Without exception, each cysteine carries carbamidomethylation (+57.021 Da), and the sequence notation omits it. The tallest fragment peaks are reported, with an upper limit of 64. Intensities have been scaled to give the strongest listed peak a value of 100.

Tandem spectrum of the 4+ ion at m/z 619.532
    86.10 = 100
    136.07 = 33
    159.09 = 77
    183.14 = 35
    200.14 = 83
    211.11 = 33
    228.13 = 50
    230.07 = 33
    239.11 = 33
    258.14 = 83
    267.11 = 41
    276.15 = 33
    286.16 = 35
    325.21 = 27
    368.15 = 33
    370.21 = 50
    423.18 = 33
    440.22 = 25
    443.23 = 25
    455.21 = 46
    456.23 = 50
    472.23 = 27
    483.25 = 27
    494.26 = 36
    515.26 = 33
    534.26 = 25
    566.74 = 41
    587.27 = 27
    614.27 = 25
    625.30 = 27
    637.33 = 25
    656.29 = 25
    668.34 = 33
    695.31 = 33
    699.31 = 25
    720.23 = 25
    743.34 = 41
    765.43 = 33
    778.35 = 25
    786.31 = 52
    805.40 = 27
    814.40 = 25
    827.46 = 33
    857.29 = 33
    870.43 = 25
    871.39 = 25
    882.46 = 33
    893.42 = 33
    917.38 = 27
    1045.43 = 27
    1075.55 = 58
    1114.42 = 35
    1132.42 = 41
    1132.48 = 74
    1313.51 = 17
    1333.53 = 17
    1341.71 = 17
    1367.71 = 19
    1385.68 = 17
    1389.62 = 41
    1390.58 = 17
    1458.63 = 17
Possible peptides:
- NLNTLCWAIGSISGAMHEEDEK | 90%
Modified residues: only the fixed ones | Chemical formula: C104H163N29O37S2 | Calculated mass: 2474.1206 Da | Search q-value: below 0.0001 | Taxon: Homo sapiens | Precursor neutral mass: 2474.099 Da | Order not fixed by the main ion series: N1-T4, L5-C6, W7-I9, G10-I12, G14-A15, M16-K22
Matched peaks: 86.10 imm(L/I), 159.09 imm(W), 211.11 b2-NH3, 443.23 b4, 566.74 y10 2+, 587.27 y16 3+, 614.27 y11-H2O 2+, 695.31 y13 2+, 699.31 b6-NH3, 743.34 y14-NH3 2+, 871.39 y16-H2O 2+, 917.38 y7, 1045.43 y9, 1132.48 y10, 1389.62 y13

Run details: The sample was sourced from Homo sapiens. Shotgun proteome profiling of a human induced pluripotent stem cell line using a long monolithic silica C18 column without prefractionation. Replicate injections were measured to build a protein database; no experimental comparison is designed. Sample conditions: material: induced pluripotent stem cells; strain: 32R1-P32. Proteolysis was carried out with trypsin. Spectrometer: TripleTOF 5600.